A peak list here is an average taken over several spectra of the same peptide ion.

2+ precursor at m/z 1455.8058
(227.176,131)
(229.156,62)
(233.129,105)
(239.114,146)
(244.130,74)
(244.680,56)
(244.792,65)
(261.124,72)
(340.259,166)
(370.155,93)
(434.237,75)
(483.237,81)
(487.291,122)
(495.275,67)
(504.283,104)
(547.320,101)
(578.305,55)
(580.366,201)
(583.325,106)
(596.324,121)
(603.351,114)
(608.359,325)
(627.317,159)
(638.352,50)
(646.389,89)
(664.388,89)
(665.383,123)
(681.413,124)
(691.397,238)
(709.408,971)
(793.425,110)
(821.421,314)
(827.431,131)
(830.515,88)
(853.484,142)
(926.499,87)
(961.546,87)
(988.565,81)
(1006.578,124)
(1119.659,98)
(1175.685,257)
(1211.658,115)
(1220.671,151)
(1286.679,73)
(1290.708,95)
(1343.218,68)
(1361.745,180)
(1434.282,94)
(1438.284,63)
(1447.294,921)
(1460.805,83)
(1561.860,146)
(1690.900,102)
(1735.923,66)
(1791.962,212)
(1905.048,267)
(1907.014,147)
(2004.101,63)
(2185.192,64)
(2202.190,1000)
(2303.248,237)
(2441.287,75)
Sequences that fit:
1. ILLMHTPTVLTETVADTLMALVLSTAR: 0.99
Calculated monoisotopic mass: 2909.5970 Da
Explained intensity: 71%
Backbone bonds with an ion: 18 of 26
From protein: Glyoxylate/hydroxypyruvate reductase B (ghrB, P37666)
Position in protein: 90-116
Taxon: Escherichia coli
Order not shown by the fragments: M4-H5, P7-T8, T17-L18, A20-L21, S24-R27
Matched peaks: 227.176 -> b2; 239.114 -> internal-HT; 340.259 -> b3; 370.155 -> internal-MHT; 434.237 -> y4; 483.237 -> internal-LMHT; 495.275 -> internal-LLMH; 547.320 -> y5; 580.366 -> a5; 608.359 -> b5; 646.389 -> y6; 681.413 -> a6; 691.397 -> b6-18; 709.408 -> b6; 830.515 -> y8; 961.546 -> y9; 988.565 -> b9-18; 1006.578 -> b9; 1119.659 -> b10; 1175.685 -> y11; 1211.658 -> y23-18^2+; 1290.708 -> y12; 1361.745 -> y13; 1447.294 -> prec-17^2+; 1460.805 -> y14; 1561.860 -> y15; 1690.900 -> y16; 1735.923 -> b16; 1791.962 -> y17; 1905.048 -> y18; 2004.101 -> y19; 2185.192 -> y21-17; 2202.190 -> y21; 2303.248 -> y22

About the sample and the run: The material is from Escherichia coli. Frag. method: HCD.